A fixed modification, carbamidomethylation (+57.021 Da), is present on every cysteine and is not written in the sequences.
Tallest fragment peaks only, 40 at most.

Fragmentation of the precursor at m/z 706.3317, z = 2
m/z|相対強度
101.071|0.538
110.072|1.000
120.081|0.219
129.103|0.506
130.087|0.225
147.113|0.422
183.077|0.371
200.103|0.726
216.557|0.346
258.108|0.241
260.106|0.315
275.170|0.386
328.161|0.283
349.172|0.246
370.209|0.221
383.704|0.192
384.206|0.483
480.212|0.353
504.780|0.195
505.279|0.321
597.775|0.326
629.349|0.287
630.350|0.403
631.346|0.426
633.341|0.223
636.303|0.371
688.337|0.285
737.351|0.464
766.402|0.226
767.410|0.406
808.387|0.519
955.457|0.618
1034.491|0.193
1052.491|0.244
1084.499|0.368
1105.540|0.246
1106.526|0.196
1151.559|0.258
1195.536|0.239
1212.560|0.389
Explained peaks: imm(Q) = 101.071 | imm(F) = 120.081 | y1-18 = 129.103 | y1-17 = 130.087 | y1 = 147.113 | b2-17 = 183.077 | b2 = 200.103 | int(QE) = 258.108 | b3 = 328.161 | y3 = 349.172 | y4 = 480.212 | y11-18(2+) = 597.775 | y6 = 636.303 | y7 = 737.351 | y8 = 808.387 | y9 = 955.457 | y10 = 1084.499 | y11-17 = 1195.536 | y11 = 1212.560
Putative peptide: AQQEFATGVMSN(+0.98)K, 98%
Mods: deamidation on N12
Elemental formula: C59H94N16O22S
Precursor error: +2.8 ppm
Explained intensity: 52%
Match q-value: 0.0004
Source protein: Secretory carrier-associated membrane protein 1 (SCAMP1, O15126)
Protein positions: 299-311
Taxon: Homo sapiens

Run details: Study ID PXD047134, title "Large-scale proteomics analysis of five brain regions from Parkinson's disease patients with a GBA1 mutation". The biological material was derived from Homo sapiens. Proteins were subjected to digestion with trypsin. Which instrument and fragmentation? Q Exactive HF and HCD.